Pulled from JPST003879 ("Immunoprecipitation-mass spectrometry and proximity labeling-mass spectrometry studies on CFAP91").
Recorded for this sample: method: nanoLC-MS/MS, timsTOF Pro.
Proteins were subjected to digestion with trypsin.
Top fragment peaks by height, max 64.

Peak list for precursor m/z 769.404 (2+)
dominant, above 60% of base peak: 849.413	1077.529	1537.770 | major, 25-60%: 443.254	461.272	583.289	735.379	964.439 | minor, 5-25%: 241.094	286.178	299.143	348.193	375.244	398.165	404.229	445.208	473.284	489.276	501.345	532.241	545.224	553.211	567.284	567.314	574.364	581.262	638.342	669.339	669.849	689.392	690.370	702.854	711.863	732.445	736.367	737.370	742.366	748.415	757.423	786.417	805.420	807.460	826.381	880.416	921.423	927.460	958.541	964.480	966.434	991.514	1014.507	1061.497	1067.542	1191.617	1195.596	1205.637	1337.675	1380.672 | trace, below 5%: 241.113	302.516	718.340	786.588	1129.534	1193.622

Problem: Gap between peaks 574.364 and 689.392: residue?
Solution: It works out to 115.028, which fits aspartate (D) (residue mass 115.027).

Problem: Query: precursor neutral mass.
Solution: 1536.793 Da = 2 × (m/z − 1.00728).

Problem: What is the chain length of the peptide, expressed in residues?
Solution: Number of residues: 13.

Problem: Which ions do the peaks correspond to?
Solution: 348.19 b3 | 398.17 internal DNPA | 404.23 y3 | 461.27 b4 | 567.28 y4 | 574.36 b5 | 669.34 y11++ | 689.39 b6 | 718.34 y6-NH3 | 735.38 y6 | 786.42 b7-NH3 | 849.41 y7 | 964.44 y8 | 1077.53 y9 | 1337.68 y11

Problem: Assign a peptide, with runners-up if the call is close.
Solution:
1. VTFLLDNPAYQTR (0.99)

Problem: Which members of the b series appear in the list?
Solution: b3, b4, b5 and b6.